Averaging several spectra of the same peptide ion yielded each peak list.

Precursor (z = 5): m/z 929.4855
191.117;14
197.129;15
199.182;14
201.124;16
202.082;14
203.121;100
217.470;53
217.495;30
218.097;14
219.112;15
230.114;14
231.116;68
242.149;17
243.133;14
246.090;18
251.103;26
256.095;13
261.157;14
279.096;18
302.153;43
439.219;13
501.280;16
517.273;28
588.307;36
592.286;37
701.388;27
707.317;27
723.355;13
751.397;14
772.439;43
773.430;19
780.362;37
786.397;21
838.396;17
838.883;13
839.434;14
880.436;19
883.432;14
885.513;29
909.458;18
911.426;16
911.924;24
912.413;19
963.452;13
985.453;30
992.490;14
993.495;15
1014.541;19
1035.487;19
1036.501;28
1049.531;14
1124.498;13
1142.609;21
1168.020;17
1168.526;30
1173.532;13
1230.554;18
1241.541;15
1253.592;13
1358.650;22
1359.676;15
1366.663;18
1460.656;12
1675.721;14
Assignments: 772.439 is y8+; 588.307 is y6+; 885.513 is y9+; 517.273 is y5+; 701.388 is y7+; 1358.650 is y13+; 1142.609 is y11+; 773.430 is y8+ iso1; 1014.541 is y10+; 1359.676 is y13+ iso1; 1253.592 is b36+++
Top hit: AATLTSQFN[Deamidated]QRLLAAN[Deamidated]KSGGLVVN[Deamidated]DIAQLVGMSEQEIALAAEAAR
Match probability: 0.60
Other contenders: another sequence or form (confidence 0.40)

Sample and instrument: Biological source: Escherichia coli. Precursors were fragmented using HCD.